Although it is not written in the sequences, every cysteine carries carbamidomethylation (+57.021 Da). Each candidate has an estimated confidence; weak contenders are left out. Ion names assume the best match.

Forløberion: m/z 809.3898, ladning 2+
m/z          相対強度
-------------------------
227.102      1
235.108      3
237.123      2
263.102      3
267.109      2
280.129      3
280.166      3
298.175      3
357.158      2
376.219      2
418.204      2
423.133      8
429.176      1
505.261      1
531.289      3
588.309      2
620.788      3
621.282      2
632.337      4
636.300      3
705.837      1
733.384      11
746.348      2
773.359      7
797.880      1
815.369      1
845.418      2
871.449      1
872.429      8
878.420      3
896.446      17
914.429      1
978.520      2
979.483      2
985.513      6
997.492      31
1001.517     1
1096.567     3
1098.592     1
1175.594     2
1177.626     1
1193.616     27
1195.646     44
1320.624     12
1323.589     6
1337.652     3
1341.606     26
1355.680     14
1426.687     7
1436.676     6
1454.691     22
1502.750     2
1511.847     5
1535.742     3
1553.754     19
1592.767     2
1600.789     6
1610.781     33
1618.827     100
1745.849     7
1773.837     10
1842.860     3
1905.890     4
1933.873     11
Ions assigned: y3 376.22, y4 505.26, y5 636.30, y6 773.36, y7 872.43, y8 985.51, y9 1098.59, y10 1195.65, y11 1355.68, y12 1502.75, b2 263.10, b3 423.13, b6 746.35, b7 845.42, y10-H2O 1177.63, a2 235.11
Top candidate: DFCPLLVHMETQK
Confidence: near certain, 99%
Precursor mass error: -2.5 ppm | Matched intensity: 20% | Cleavages seen: 10 of 12 | From protein: CS domain-containing protein (NEMVEDRAFT_v1g245344, A7SHP9) | Species: Nematostella vectensis

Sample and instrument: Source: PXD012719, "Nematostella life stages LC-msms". This sample is of Nematostella vectensis origin. Proteins were cut into peptides with trypsin. Instrument for these spectra: Q Exactive. These are deconvoluted peaks, so an ion of higher charge, the precursor included, can appear at its 1+ m/z.